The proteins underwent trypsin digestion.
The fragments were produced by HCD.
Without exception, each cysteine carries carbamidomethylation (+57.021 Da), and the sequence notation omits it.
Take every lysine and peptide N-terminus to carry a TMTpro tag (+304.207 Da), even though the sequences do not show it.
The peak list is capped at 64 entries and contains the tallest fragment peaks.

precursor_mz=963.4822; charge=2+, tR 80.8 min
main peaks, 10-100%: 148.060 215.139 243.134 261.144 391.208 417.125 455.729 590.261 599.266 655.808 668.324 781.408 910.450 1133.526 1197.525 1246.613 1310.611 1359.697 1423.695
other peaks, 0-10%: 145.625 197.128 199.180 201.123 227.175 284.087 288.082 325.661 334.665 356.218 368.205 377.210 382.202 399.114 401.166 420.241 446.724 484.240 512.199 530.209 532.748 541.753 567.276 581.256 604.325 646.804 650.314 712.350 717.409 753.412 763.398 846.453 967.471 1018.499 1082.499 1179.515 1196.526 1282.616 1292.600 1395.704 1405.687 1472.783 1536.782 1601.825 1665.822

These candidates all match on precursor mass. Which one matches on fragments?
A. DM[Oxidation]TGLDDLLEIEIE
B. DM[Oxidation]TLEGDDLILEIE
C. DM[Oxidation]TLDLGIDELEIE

Best fit: B

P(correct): 99%
Fragment ions: y1 at 148.060 | y2 at 261.144 | y12 at 1359.697 | b1 at 420.241 | b2 at 567.276 | b3 at 668.324 | b4 at 781.408 | b5 at 910.450 | b6 at 967.471 | b7 at 1082.499 | b8 at 1197.525 | b9 at 1310.611 | b10 at 1423.695 | b11 at 1536.782 | b12 at 1665.822 | y2-H2O at 243.134 | b3-CH4SO at 604.325 | b3-H2O at 650.314 | b4-CH4SO at 717.409 | b4-H2O at 763.398 | b5-CH4SO at 846.453 | b7-CH4SO at 1018.499 | b8-CH4SO at 1133.526 | b8-H2O at 1179.515 | b9-CH4SO at 1246.613 | b9-H2O at 1292.600 | b10-H2O at 1405.687 | b11-CH4SO at 1472.783 | b12-CH4SO at 1601.825 | a4 at 753.412 | a9 at 1282.616 | a10 at 1395.704 | internal-TL-H2O at 197.128 | internal-LI-CO at 199.180 | internal-TL at 215.139 | internal-LI at 227.175 | internal-GDD at 288.082 | internal-ILE at 356.218 | internal-GDDL at 401.166 | internal-EGDD at 417.125